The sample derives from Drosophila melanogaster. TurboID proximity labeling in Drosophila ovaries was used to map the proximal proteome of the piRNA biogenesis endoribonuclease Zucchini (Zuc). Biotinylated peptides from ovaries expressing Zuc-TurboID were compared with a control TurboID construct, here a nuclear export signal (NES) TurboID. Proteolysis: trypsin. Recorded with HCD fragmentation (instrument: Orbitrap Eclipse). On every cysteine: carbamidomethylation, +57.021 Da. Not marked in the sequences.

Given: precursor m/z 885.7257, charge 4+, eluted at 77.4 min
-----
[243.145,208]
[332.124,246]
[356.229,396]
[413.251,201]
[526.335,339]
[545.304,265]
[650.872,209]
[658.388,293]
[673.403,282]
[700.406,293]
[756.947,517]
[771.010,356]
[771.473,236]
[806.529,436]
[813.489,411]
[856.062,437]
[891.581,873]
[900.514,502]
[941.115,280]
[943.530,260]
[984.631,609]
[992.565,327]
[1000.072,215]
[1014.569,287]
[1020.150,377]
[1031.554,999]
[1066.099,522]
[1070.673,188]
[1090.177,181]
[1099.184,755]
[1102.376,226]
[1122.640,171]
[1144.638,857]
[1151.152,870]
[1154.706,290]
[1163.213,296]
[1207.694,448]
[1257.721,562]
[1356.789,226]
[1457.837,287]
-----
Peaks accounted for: y17++ (891.581); y22++ (1099.184); y19++ (984.631); y16++ (856.062); y15++ (806.529); y20++ (1020.150); y14++ (771.010); y23++ (1163.213); y23-NH3++ (1154.706); y18++ (941.115); b3-H2O (332.124); b9 (1102.376); y21++ (1070.673); y22-H2O++ (1090.177)
Best match: DSFCTFNDDIQGTASVAVAGLLASLKIKKTQLK (0.90)
Modifications: only the fixed ones
Theoretical neutral mass: 3538.8705 Da
Precursor error: +0.9 ppm
Share of listed intensity explained: 35%
Bond coverage: 11 of 32
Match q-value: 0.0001
Order not fixed by the main ion series: D1-D9, G20-K33
Looks chimeric with: GGKIGLFGGAGVGKTVLIMELINNVAK [z=3] - b3 (243.145); b4 (356.229); b5 (413.251); b6 (526.335); y5 (545.304); y6 (658.388); b7 (673.403); y7 (771.473); y8 (900.514); b12 (1014.569); y9 (1031.554); y10 (1144.638); y11 (1257.721); y12 (1356.789); y13 (1457.837)